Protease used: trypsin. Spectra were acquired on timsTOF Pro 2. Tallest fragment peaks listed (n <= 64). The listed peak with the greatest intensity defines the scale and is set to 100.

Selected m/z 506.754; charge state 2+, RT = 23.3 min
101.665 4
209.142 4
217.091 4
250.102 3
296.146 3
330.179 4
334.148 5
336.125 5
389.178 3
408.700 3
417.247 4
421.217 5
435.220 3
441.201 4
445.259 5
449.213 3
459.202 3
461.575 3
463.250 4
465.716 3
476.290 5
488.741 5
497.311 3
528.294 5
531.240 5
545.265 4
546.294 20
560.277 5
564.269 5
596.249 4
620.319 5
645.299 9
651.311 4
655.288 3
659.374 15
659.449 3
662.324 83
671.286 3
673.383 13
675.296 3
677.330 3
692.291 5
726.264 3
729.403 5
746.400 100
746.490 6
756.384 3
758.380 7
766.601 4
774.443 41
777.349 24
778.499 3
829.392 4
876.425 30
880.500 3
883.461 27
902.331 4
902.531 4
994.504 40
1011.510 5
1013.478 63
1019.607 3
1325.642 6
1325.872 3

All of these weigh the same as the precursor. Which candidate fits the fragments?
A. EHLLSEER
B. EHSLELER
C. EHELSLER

B, i.e. EHSLELER.

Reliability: 99%
Ion assignments:
y3: 417.247
y4: 546.294
y5: 659.374
y6: 746.400
y7: 883.461
b3-H2O: 336.125
b4-H2O: 449.213